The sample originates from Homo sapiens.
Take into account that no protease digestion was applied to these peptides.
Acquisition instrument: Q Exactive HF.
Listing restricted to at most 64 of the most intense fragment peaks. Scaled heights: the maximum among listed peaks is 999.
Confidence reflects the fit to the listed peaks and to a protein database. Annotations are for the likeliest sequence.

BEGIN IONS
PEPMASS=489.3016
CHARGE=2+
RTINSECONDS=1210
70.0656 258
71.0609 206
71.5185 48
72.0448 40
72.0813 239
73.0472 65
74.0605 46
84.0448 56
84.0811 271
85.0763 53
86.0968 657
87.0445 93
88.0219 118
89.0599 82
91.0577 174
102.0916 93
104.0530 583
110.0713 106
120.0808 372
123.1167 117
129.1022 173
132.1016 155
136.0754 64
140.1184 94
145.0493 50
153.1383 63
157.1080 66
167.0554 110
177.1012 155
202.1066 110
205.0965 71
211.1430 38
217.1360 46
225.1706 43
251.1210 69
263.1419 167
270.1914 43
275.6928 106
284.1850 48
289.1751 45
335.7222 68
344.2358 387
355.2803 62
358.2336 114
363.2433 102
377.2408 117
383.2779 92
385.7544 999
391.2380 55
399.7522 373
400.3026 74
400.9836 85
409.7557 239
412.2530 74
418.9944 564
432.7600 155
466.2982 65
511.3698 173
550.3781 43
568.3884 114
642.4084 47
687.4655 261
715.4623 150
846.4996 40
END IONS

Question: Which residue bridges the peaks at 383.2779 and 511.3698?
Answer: Delta = 128.0919; match: lysine (K) (residue mass 128.0950).

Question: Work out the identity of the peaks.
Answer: 132.10 y1 +I | 263.14 y2 +M | 270.19 b2 +RI | 383.28 b3 +I | 511.37 b4 +K | 568.39 b5 +G | 715.46 b6 +F | 358.23 b6^2 | 846.50 b7 +M | 550.38 b5-H2O | 275.69 b5-H2O^2 | 355.28 a3 | 687.47 a6 | 84.08 imm(K-NH3) | 86.10 imm(L/I) | 104.05 imm(M) | 120.08 imm(F)

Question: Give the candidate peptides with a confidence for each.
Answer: RIIKGFMI (confidence 0.99)

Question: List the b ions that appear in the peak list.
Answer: b2, b3, b4, b5, b6 and b7.

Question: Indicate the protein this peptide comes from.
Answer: Peptidylprolyl isomerase domain and WD repeat-containing protein 1 (PPWD1, Q96BP3), residues 535 to 542.